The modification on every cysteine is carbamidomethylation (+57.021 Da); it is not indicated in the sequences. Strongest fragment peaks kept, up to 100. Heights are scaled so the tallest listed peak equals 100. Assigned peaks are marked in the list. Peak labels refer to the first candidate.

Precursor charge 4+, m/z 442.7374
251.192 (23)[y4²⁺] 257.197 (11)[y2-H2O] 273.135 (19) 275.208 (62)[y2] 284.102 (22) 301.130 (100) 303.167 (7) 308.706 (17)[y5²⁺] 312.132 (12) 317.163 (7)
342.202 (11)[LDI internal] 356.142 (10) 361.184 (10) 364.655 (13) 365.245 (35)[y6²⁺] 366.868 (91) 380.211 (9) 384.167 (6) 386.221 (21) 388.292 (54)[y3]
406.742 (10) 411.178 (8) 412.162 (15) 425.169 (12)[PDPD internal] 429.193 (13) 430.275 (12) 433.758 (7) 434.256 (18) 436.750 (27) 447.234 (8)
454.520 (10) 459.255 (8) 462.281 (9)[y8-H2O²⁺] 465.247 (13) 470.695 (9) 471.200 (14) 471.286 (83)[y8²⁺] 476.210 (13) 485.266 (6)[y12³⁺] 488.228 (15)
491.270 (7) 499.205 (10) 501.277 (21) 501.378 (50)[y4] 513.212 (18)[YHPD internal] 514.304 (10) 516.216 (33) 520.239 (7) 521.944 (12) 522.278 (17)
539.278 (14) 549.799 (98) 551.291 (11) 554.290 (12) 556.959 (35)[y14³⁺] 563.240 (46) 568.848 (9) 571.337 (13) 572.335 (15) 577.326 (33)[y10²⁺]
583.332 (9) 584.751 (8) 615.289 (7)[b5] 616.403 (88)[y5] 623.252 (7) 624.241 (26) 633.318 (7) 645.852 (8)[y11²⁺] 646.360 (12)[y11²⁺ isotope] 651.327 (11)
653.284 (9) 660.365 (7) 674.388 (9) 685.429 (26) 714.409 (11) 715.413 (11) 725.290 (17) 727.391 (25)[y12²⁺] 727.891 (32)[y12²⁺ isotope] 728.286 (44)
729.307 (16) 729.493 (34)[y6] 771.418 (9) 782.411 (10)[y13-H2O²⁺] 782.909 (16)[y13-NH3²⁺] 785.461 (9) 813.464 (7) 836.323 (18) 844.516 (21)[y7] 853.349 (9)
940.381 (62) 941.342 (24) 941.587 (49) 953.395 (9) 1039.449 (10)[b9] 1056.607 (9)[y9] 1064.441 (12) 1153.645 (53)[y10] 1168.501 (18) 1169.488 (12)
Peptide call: VSQYHPDPDLDIIKK
Assignment confidence: high
Molecular formula: C80H126N20O25
Error: +0.1 ppm
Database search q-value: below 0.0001
Order not fixed by the main ion series: S2-Q3

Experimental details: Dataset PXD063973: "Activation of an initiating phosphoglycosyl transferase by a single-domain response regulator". Organism: Myxococcus xanthus DK 1622. The sample: strain: DK1622 background; material: cells. Digestion: trypsin. Mass spectrometer: Orbitrap Exploris 480. Fragmentation method: HCD.